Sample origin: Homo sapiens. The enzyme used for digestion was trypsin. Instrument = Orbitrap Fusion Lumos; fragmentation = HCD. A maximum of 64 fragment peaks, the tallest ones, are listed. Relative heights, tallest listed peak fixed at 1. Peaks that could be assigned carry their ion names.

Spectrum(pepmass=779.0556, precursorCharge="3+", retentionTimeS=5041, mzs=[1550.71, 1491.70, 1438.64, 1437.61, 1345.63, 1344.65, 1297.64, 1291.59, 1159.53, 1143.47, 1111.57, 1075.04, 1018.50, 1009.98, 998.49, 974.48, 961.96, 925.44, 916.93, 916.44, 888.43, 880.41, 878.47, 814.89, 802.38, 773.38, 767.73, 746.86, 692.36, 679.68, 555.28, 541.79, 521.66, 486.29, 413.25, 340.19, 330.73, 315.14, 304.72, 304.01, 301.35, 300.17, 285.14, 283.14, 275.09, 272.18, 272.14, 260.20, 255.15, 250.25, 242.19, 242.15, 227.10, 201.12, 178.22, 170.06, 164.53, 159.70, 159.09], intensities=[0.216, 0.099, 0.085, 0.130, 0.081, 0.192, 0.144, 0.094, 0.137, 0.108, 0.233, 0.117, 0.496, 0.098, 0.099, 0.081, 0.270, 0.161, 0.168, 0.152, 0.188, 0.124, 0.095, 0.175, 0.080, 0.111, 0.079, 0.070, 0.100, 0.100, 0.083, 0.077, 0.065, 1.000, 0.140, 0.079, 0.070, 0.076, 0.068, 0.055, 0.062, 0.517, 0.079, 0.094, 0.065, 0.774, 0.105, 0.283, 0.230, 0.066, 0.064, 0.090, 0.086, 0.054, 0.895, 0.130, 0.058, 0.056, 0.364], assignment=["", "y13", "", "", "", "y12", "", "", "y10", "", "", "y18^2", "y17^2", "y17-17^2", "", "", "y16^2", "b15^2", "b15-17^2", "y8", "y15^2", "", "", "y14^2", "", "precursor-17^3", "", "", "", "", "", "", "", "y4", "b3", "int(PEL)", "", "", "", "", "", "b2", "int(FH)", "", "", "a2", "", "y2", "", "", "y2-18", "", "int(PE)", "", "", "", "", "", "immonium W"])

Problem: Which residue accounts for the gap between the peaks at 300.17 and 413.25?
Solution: A residue mass of 113.08, that of leucine or isoleucine (L/I), matches the observed gap of 113.08.

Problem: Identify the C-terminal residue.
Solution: Lysine, K.

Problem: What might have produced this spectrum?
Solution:
* WLLFFHFGKNENSNDPELK (99%)

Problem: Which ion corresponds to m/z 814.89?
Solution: The ion y14^2 accounts for m/z 814.89: the last 14 residues (HFGKNENSNDPELK), charge 2+.

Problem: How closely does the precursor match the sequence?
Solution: theoretical_mz=779.0550; error=+0.7 ppm.

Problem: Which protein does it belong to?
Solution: DnaJ homolog subfamily C member 10 (DNAJC10, Q8IXB1), residues 367 to 385.

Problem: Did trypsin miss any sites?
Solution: Number missed: 1, directly after K9.